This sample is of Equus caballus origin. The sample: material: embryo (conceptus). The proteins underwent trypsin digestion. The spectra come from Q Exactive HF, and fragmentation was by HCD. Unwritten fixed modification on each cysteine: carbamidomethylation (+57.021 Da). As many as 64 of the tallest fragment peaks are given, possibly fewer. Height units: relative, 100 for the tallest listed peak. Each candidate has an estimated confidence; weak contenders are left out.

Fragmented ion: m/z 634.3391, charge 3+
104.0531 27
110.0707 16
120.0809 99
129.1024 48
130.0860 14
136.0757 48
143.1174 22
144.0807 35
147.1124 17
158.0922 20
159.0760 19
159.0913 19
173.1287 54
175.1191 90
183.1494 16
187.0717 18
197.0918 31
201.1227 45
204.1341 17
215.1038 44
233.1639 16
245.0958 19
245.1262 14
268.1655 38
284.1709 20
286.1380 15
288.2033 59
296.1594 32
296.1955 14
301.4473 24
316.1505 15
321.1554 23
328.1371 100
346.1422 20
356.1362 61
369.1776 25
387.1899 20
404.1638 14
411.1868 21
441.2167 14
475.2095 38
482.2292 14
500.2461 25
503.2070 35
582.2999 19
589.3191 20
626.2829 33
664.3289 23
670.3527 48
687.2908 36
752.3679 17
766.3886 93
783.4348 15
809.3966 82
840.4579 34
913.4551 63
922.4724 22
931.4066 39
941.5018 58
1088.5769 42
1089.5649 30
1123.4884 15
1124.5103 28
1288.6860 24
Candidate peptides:
1. (ac)-ATVDALSLFTGLGLSEHK (confidence 99%)
Modified residues: acetylation on the N-terminus
Elemental formula: C85H137N21O28
Monoisotopic mass: 1899.9942 Da
Explained intensity: 31%
Bonds covered: 10 of 17
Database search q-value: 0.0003
Protein's organism: Equus caballus
Ion assignments: Imm-H (110.0707), Imm-F (120.0809), y1-H2O (129.1024), y1-NH3 (130.0860), y1 (147.1124), b2-H2O (197.0918), b2 (215.1038), y2 (284.1709), internal VDA (286.1380), b3-H2O (296.1594), internal TVD (316.1505), internal TVDA (387.1899), b4-H2O (411.1868), b5-H2O (482.2292), y4 (500.2461), y6 (670.3527), y7 (783.4348), y8 (840.4579), y9 (941.5018), y10 (1088.5769), b13 (1288.6860)